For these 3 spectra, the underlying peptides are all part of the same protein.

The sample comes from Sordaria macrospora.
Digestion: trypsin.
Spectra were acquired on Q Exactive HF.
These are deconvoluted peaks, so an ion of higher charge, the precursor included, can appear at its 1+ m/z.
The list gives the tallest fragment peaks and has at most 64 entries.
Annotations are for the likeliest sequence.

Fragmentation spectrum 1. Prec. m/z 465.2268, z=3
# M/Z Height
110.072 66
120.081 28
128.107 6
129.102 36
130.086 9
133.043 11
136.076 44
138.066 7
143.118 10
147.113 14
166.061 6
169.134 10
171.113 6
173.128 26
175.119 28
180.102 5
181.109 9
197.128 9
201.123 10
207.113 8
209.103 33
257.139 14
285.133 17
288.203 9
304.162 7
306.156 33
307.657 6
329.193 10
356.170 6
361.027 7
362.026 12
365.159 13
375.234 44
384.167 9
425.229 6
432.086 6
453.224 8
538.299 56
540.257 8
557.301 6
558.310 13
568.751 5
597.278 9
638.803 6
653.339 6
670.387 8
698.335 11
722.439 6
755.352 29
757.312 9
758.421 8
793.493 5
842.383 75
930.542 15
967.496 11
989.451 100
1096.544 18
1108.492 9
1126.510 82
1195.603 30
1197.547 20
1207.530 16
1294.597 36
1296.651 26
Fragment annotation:
175.119 y1+
288.203 y2+
375.234 y3+
538.299 y4+
698.335 y5+
755.352 y6+
842.383 y7+
989.451 y8+
1126.510 y9+
1197.547 y10+
1294.597 y11+
197.128 b2+
1108.492 y9-H2O+
638.803 y11-H2O++
169.134 a2+
173.128 SL-CO internal
181.109 AH-CO internal
201.123 SL internal
209.103 AH internal
257.139 HF-CO internal
285.133 HF internal
306.156 PAH internal
356.170 AHF internal
453.224 PAHF internal
540.257 PAHFS internal
597.278 PAHFSG internal
110.072 immonium H
120.081 immonium F
133.043 immonium C(cam)
136.076 immonium Y
First choice: VPAHFSGC(cam)YSLR (confident, 99%)

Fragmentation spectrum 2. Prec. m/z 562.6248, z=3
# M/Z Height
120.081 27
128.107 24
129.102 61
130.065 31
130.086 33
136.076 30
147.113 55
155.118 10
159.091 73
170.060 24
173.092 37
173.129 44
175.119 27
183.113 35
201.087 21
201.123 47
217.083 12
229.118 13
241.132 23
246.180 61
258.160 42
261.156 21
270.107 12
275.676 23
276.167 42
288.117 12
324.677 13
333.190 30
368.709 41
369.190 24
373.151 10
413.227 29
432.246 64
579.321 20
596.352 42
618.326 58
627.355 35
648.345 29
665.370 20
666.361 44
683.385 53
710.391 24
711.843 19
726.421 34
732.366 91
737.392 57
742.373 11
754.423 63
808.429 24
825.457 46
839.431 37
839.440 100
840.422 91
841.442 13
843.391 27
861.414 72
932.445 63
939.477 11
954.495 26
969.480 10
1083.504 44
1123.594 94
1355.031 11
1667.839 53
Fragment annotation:
147.113 y1+
246.180 y2+
432.246 y4+
618.326 y5+
732.366 y6+
861.414 y7+
932.445 y8+
596.352 b5+
683.385 b6+
754.423 b7+
825.457 b8+
413.227 b8++
954.495 b9+
129.102 y1-H2O+
130.086 y1-NH3+
843.391 y7-H2O+
369.190 b3-NH3+
579.321 b5-NH3+
665.370 b6-H2O+
666.361 b6-NH3+
333.190 b6-H2O++
737.392 b7-NH3+
368.709 b7-H2O++
808.429 b8-NH3+
711.843 b13-H2O++
726.421 a7+
173.092 AE-CO internal
173.129 IS-CO internal
183.113 IS-H2O internal
201.087 AE internal
201.123 IS internal
229.118 EV internal
373.151 WGE internal
159.091 immonium W
First choice: QTRPISAAENWGEVK (confident, 99%)

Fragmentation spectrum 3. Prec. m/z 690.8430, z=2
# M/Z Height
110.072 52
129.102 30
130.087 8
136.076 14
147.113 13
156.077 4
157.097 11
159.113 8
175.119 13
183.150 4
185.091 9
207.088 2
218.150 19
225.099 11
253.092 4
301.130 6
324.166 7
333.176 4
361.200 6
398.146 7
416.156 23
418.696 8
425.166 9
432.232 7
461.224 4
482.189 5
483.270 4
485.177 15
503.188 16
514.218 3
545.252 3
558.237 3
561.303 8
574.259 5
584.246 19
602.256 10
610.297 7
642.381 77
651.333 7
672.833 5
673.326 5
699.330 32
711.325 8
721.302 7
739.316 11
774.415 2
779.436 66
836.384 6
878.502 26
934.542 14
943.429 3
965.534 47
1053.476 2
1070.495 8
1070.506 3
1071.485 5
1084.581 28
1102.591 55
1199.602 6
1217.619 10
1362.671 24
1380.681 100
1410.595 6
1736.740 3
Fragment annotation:
175.119 y1+
361.200 y2+
432.232 y3+
642.381 y5+
779.436 y6+
878.502 y7+
965.534 y8+
483.270 y8++
1102.591 y9+
1217.619 y10+
416.156 b3+
503.188 b4+
602.256 b5+
739.316 b6+
1084.581 y9-H2O+
1199.602 y10-H2O+
398.146 b3-H2O+
485.177 b4-H2O+
584.246 b5-H2O+
721.302 b6-H2O+
574.259 a5+
711.325 a6+
1380.681 precursor+
207.088 HS-H2O internal
225.099 HS internal
253.092 DH internal
324.166 HSV internal
461.224 HSVH internal
110.072 immonium H
136.076 immonium Y
First choice: YDHSVHPLAWR (confident, 99%)

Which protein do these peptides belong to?
amidase (SMACR_01628, A0A8S8ZWM5).

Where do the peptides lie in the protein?
VPAHFSGCYSLR (218-229), YDHSVHPLAWR (279-289), QTRPISAAENWGEVK (415-429).

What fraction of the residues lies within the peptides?
That is 38 of 573 residues, so 7%.